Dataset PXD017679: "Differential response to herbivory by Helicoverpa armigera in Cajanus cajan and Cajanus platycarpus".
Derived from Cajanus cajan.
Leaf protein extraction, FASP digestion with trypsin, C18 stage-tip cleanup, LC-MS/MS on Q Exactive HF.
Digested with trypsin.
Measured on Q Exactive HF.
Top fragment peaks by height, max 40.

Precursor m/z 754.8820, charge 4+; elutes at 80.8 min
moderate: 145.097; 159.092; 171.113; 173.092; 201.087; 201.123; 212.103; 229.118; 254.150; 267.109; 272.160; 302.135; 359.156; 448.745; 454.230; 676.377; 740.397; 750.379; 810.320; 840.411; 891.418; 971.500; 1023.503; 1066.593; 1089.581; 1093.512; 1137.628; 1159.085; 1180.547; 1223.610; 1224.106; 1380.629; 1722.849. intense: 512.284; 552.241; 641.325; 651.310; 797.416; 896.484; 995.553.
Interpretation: IGTAEVESALVSHPQC[Carbamidomethyl]AEAAVVGVEHEVK (firm)
PTMs: carbamidomethylation on C16 | Molecular formula: C129H210N36O45S | Calculated mass: 3015.4972 Da | Error: +0.6 ppm | Share of listed intensity explained: 79% | Protein: acetate--CoA ligase (KK1_043678, A0A151QY83) | Precursor neutral mass: 3015.499 Da | Stretches of unproven order: I1-G2, A4-V6, S8-L10, V11-H13, P14-C16, A17-E18, H26-K29
Assigned peaks: {"y7": 797.416, "y8": 896.484, "y9": 995.553, "y4": 512.284, "y5": 641.325, "int AE": 201.087, "y23++ isotope": 1224.106, "b3": 272.160, "precursor-H2O++++": 750.379, "y10": 1066.593, "y16": 1722.849, "int EV-CO": 201.123, "int TA": 173.092, "y8++": 448.745, "b2": 171.113, "b3-H2O": 254.150, "b16++": 840.411, "y22++": 1159.085, "b5-H2O": 454.230, "y11": 1137.628, "int EH": 267.109, "y6": 740.397, "b10": 971.500, "int GTAE": 359.156, "int EV": 229.118, "y23++": 1223.610, "y19++": 1023.503, "int TA-CO": 145.097, "int TAE": 302.135}